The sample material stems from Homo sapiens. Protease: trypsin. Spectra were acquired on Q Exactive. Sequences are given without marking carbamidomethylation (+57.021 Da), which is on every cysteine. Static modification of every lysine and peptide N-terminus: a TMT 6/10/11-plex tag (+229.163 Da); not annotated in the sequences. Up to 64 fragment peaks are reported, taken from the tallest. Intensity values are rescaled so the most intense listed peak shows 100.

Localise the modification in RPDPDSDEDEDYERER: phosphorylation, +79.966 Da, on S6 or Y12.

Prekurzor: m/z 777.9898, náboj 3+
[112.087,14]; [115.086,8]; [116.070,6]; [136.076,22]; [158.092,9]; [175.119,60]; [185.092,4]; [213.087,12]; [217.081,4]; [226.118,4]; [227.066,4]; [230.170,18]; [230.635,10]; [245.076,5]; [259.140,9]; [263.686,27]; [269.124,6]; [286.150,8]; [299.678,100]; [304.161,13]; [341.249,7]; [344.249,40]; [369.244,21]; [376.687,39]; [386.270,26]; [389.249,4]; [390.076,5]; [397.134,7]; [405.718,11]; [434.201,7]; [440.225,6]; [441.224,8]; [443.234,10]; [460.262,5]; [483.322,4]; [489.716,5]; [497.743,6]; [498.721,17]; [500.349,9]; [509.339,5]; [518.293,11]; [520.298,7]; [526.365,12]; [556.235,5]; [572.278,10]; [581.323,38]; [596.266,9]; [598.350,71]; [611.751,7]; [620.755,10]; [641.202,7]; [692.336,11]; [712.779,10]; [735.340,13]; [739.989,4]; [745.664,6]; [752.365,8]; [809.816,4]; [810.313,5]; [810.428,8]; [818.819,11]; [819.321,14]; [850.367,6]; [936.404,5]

Placement on S6 fits y5²⁺ at 376.687, y7²⁺ at 498.721 and y9²⁺ at 620.755; placement on Y12 does not. The modified site is S6, giving RPDPDS[+79.9663]DEDEDYERER.

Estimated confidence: 0.99
Labelled peaks: 175.119 -> y1 | 304.161 -> y2 | 460.262 -> y3 | 230.635 -> y3²⁺ | 752.365 -> y5 | 376.687 -> y5²⁺ | 434.201 -> y6²⁺ | 498.721 -> y7²⁺ | 556.235 -> y8²⁺ | 620.755 -> y9²⁺ | 386.270 -> b1 | 483.322 -> b2 | 598.350 -> b3 | 299.678 -> b3²⁺ | 810.428 -> b5 | 405.718 -> b5²⁺ | 158.092 -> y1-NH3 | 286.150 -> y2-H2O | 443.234 -> y3-NH3 | 572.278 -> y4-NH3 | 735.340 -> y5-NH3 | 850.367 -> y6-NH3 | 489.716 -> y7-H2O²⁺ | 611.751 -> y9-H2O²⁺ | 712.779 -> y11-H3PO4²⁺ | 818.819 -> y13-H3PO4²⁺ | 581.323 -> b3-NH3 | 440.225 -> b6-H3PO4²⁺ | 497.743 -> b7-H3PO4²⁺ | 185.092 -> int. PD-CO | 213.087 -> int. PD | 217.081 -> int. DE-CO | 227.066 -> int. DE-H2O | 245.076 -> int. DE | 112.087 -> immonium R-NH3 | 136.076 -> immonium Y | 230.170 -> tag ion | 819.321 -> y13-H3PO4²⁺ M+1